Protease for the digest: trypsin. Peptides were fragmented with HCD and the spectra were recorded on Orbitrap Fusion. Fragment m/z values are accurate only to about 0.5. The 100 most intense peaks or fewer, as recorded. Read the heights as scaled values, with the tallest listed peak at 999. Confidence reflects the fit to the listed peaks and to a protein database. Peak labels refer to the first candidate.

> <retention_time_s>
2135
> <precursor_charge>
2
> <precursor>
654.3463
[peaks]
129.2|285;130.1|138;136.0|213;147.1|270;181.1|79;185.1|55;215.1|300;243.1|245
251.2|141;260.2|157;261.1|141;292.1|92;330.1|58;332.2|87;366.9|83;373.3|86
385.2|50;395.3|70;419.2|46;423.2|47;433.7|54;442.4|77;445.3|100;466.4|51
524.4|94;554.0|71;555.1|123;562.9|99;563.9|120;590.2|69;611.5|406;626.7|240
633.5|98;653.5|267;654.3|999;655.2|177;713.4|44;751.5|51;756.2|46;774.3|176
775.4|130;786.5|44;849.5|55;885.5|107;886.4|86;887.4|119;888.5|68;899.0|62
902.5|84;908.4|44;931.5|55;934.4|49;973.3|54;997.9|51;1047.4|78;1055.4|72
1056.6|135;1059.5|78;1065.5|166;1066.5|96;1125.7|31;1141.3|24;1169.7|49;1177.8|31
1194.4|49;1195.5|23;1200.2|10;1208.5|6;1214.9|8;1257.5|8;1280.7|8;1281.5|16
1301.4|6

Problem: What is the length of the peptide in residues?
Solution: Residue count: 11.

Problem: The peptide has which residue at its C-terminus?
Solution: Lysine (K)

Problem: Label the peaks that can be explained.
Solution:
147.1: y1
332.2: y3
445.3: y4
774.3: y7
902.5: y8
1065.5: y9
243.1: b2
1047.4: b9
215.1: a2
136.0: imm(Y)
1066.5: y9 13C

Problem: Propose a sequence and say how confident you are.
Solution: LEYQTEVLANK
Confidence: near certain, 99%

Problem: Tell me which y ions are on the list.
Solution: y1, y3, y4, y7, y8 and y9.

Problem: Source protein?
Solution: Protein Spindly-A (spdl1-a, Q5BIX7), residues 135 to 145 (shared; other genes: 1).

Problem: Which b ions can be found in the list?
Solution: b2 and b9.

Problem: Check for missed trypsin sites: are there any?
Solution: No missed sites.